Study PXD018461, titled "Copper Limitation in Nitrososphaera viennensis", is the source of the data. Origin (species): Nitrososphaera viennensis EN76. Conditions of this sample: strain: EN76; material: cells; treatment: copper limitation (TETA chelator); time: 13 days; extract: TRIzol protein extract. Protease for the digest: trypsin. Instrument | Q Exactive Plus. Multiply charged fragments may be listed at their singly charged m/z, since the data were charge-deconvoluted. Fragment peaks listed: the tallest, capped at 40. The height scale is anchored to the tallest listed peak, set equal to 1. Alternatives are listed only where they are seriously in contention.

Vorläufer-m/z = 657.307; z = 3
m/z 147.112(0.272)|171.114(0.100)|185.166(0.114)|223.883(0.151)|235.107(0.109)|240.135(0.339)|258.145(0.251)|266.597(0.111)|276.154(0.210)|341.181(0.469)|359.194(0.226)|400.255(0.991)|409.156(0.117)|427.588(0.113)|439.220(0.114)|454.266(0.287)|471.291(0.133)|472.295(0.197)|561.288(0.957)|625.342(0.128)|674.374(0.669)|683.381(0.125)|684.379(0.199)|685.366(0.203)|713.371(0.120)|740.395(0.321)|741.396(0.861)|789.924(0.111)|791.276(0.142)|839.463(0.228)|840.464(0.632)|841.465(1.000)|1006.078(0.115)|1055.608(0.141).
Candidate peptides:
1. IKFC(cam)TTDGDEEIDAVEK (90%)
PTMs: carbamidomethylation on C4
Theoretical neutral mass: 1968.8986 Da
Matched intensity: 24%
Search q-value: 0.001
Organism: Nitrososphaera viennensis
Peak annotations: [(147.112, "y1"), (258.145, "y2-18"), (276.154, "y2"), (409.156, "internal FC(cam)T"), (561.288, "y5"), (674.374, "y6")]